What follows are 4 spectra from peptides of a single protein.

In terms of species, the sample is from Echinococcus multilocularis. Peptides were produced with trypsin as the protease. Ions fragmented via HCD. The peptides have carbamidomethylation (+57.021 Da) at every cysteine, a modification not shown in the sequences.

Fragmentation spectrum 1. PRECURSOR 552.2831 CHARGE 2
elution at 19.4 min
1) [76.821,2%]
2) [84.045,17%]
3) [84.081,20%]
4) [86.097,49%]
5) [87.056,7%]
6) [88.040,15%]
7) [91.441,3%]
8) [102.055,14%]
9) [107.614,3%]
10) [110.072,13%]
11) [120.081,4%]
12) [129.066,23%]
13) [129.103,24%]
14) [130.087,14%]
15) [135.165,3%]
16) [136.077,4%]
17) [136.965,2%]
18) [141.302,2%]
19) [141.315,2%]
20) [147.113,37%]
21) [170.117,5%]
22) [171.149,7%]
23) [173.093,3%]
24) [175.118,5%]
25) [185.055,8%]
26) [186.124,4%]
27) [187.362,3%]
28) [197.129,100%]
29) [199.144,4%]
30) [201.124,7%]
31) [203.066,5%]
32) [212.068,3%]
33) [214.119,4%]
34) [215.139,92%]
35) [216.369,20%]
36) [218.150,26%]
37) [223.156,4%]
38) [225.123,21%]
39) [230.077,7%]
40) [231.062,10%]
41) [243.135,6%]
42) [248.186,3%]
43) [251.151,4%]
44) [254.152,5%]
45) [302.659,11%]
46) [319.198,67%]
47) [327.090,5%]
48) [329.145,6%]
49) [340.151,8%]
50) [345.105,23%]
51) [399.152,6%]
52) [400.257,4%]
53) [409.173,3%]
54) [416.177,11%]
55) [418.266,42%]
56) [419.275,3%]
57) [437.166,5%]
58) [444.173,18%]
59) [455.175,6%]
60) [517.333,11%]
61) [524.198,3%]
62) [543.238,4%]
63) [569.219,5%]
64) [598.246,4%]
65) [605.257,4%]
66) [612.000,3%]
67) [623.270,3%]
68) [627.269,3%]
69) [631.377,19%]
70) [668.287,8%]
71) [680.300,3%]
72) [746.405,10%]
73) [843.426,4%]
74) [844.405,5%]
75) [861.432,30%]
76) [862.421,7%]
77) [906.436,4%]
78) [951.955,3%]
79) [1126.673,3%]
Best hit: EIDDNVVTAK [99%]
Peak labels: y1 147.11; y2 218.15; y3 319.20; y4 418.27; y5 517.33; y6 631.38; y7 746.41; y8 861.43; b2 243.14; y1-H2O 129.10; y1-NH3 130.09; y2-NH3 201.12; y4-H2O 400.26; y8-H2O 843.43; y8-NH3 844.41; b2-H2O 225.12; b3-H2O 340.15; b4-H2O 455.18; b5-H2O 569.22; b6-H2O 668.29; a1 102.06; a2 215.14; VV-CO internal 171.15; TA internal 173.09; NV-CO internal 186.12; VV internal 199.14; DD-CO internal 203.07; NV internal 214.12; DN internal 230.08; DD internal 231.06; DNV internal 329.15; DDN internal 345.11; DDNV internal 444.17; imm. E-H2O 84.05; imm. K-NH3 84.08; imm. L/I 86.10; imm. N 87.06; imm. D 88.04

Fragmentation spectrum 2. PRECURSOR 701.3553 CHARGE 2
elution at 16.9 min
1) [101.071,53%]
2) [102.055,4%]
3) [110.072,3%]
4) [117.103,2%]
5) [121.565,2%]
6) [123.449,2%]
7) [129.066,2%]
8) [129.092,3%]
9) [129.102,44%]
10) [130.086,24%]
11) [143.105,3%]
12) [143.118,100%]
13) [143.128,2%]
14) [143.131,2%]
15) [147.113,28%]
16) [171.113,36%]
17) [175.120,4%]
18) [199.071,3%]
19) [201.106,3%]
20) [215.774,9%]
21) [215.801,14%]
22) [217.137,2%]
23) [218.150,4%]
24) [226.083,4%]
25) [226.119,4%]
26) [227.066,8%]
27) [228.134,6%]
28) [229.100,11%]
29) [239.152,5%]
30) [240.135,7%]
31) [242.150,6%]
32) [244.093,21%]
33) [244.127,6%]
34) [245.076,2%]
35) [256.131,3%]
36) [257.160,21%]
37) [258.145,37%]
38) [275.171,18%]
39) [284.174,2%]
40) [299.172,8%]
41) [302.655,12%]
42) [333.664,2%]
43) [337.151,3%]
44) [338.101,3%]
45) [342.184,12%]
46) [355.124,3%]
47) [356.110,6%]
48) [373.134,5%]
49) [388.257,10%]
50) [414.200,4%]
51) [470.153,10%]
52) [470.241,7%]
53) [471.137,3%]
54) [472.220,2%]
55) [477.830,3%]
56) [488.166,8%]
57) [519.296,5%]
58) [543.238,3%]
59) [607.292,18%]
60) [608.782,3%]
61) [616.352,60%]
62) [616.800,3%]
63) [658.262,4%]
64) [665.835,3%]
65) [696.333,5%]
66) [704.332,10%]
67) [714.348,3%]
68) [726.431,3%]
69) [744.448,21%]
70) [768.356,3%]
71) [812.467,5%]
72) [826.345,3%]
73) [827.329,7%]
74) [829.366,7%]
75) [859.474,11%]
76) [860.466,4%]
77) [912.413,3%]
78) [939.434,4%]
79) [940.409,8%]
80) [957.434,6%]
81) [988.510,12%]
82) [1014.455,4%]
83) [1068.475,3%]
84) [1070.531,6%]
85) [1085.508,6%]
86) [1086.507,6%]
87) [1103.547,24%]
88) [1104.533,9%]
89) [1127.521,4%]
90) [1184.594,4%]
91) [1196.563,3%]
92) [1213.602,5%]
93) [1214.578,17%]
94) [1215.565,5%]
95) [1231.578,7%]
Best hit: AVQDEDKPMIQK [99%]
Peak labels: y1 147.11; y2 275.17; y3 388.26; y4 519.30; y5 616.35; y6 744.45; y7 859.47; y8 988.51; y9 1103.55; y10 1231.58; y11++ 665.84; b2 171.11; b3 299.17; b4 414.20; b5 543.24; b6 658.26; b9 1014.46; b10 1127.52; y1-H2O 129.10; y1-NH3 130.09; y2-H2O 257.16; y2-NH3 258.15; y9-NH3 1086.51; y10-H2O 1213.60; y10-NH3 1214.58; y10-H2O++ 607.29; b7-H2O 768.36; a2 143.12; PM-CO internal 201.11; DE-H2O internal 227.07; VQ internal 228.13; PM internal 229.10; IQ internal 242.15; QD internal 244.09; DK internal 244.13; DE internal 245.08; PMI internal 342.18; QDE-H2O internal 355.12; QDE internal 373.13; PMIQ internal 470.24; DKPM internal 472.22; QDED internal 488.17; imm. Q 101.07; imm. E 102.06

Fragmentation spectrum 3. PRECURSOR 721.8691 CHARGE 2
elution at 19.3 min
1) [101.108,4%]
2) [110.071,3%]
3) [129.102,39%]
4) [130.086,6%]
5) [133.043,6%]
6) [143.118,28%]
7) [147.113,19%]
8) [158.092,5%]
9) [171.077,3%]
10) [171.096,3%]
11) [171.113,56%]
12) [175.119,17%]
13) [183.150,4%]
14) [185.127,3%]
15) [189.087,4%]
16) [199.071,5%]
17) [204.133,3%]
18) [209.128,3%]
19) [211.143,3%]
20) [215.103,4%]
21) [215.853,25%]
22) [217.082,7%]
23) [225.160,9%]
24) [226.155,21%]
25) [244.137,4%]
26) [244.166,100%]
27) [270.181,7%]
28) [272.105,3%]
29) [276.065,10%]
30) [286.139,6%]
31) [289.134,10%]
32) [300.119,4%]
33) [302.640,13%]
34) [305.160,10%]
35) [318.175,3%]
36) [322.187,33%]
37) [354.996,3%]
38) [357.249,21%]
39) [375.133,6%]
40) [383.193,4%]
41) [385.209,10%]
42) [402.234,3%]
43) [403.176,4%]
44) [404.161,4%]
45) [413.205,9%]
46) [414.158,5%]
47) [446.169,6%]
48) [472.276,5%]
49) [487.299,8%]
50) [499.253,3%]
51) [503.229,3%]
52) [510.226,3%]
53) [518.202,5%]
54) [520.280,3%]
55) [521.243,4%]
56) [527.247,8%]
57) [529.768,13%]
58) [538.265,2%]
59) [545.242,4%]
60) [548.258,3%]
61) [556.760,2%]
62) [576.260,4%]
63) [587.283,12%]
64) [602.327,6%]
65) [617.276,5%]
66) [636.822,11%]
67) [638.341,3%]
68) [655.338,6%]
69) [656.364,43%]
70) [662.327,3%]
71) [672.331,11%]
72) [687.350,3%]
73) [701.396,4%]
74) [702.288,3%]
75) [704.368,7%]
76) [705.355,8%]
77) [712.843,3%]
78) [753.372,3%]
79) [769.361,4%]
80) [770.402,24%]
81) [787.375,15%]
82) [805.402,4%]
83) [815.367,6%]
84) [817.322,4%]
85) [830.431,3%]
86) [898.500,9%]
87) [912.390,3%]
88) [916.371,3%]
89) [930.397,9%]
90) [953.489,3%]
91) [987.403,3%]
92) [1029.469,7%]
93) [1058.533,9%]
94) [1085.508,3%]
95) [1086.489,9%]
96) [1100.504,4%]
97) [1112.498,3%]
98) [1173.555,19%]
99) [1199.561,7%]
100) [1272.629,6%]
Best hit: VAVDCKNPSDLPK [99%]
Peak labels: y1 147.11; y2 244.17; y3 357.25; y4 472.28; y6 656.36; y7 770.40; y8 898.50; y9 1058.53; y9++ 529.77; y10 1173.56; y10++ 587.28; y11 1272.63; y11++ 636.82; y12++ 672.33; b2 171.11; b3 270.18; b4 385.21; b5 545.24; b7 787.38; b10 1086.49; b11 1199.56; y1-H2O 129.10; y1-NH3 130.09; y2-H2O 226.16; y7-NH3 753.37; b7-H2O 769.36; a2 143.12; LP-CO internal 183.15; LP internal 211.14; VD internal 215.10; DC internal 276.07; AVD internal 286.14; CK internal 289.13; PSD internal 300.12; VDC internal 375.13; CKN internal 403.18; DCK internal 404.16; PSDL internal 413.21; AVDC internal 446.17; VDCK internal 503.23; DCKN internal 518.20; imm. K 101.11; imm. C(cam) 133.04

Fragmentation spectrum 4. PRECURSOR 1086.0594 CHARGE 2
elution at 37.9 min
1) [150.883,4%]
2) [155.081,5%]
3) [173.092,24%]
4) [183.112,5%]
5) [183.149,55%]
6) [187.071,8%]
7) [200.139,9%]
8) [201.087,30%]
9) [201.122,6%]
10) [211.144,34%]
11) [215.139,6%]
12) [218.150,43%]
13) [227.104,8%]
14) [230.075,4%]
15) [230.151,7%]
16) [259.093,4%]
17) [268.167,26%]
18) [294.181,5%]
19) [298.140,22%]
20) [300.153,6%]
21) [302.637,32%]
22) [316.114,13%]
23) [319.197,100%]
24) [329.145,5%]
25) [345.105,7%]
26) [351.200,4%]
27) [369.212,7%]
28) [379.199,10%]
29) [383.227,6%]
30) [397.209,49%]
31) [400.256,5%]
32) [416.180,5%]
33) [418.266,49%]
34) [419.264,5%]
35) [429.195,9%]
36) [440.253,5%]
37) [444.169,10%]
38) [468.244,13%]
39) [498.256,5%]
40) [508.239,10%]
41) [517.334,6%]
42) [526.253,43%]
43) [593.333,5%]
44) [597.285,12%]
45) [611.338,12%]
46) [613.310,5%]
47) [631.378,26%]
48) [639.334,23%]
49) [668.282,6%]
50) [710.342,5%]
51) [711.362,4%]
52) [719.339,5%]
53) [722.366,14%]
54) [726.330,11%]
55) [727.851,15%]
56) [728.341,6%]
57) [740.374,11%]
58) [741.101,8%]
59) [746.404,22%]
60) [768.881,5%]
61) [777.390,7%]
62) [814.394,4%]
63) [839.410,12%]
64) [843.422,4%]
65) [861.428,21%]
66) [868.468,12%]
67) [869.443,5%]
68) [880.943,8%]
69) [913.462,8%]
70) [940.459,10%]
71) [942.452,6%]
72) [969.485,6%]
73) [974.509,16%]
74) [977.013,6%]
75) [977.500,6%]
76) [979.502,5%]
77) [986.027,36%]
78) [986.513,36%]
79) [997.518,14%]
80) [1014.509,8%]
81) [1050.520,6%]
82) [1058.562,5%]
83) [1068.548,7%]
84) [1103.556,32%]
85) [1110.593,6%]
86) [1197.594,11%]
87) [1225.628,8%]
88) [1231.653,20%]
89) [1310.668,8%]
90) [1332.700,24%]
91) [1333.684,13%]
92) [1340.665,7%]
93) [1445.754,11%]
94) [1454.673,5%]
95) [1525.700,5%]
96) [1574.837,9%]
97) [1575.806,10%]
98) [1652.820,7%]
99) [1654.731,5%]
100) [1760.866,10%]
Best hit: AEPLGEELTKEIDDNVVTAK [99%]
Peak labels: y2 218.15; y3 319.20; y4 418.27; y5 517.33; y6 631.38; y7 746.40; y8 861.43; y9 974.51; y10 1103.56; y11 1231.65; y12 1332.70; y14 1574.84; y16 1760.87; y16++ 880.94; y18++ 986.03; b2 201.09; b3 298.14; b5 468.24; b6 597.29; b7 726.33; b8 839.41; b9 940.46; b10 1068.55; b11 1197.59; b12 1310.67; y2-H2O 200.14; y2-NH3 201.12; y4-H2O 400.26; y8-H2O 843.42; y18-H2O++ 977.01; a2 173.09; a5 440.25; PL-CO internal 183.15; GE internal 187.07; PL internal 211.14; LT internal 215.14; EP internal 227.10; DN internal 230.08; TK internal 230.15; EE internal 259.09; PLG internal 268.17; LGE internal 300.15; GEE internal 316.11; DNV internal 329.15; DDN internal 345.11; EPLG internal 397.21; LGEE internal 429.20; DDNV internal 444.17; PLGEE internal 526.25; PLGEEL internal 639.33

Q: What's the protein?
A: Elongation factor 2 (EmuJ_000865300, A0A068Y960).

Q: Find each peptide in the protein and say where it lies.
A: AVQDEDKPMIQK (295-306), VAVDCKNPSDLPK (499-511), AEPLGEELTKEIDDNVVTAK (598-617), EIDDNVVTAK (608-617).

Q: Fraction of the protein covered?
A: The covered part amounts to 45 of 850 residues (5%).